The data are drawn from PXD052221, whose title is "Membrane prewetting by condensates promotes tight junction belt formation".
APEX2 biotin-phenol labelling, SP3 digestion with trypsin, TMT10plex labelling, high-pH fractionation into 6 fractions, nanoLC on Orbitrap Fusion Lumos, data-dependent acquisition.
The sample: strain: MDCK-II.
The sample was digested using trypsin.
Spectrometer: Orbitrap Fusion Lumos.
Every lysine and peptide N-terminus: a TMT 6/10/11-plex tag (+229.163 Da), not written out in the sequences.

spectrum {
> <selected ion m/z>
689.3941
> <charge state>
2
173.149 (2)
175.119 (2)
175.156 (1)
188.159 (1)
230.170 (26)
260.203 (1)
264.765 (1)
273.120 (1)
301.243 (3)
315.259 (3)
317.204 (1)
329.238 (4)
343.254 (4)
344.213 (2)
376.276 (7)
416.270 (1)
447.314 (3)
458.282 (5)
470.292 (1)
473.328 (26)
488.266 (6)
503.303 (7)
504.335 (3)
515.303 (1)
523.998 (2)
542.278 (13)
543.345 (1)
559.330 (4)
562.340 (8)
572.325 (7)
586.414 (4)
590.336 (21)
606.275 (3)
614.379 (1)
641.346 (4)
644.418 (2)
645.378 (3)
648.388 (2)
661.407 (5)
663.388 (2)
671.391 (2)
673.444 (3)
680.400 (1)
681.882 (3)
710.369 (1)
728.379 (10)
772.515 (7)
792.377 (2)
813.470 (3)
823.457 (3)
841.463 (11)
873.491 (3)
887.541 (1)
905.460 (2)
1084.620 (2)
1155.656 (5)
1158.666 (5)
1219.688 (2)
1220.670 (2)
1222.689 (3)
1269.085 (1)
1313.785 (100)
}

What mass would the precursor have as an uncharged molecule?
In daltons, 1376.774, from (m/z − 1.00728) × 2.

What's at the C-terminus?
Lysine, written K.

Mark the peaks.
whole tag = 230.17; y2 = 473.33; b4-CH4SO = 542.28; b7-CH4SO = 841.46; b6-CH4SO = 728.38; y1 = 376.28; y5 = 772.52; y3 = 586.41; b5-CH4SO = 641.35; y4 = 673.44; b4 = 606.28; b7 = 905.46; b6 = 792.38; b2 = 344.21; y6 = 887.54

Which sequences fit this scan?
- GGM[+15.9949]DVSLPK: 99%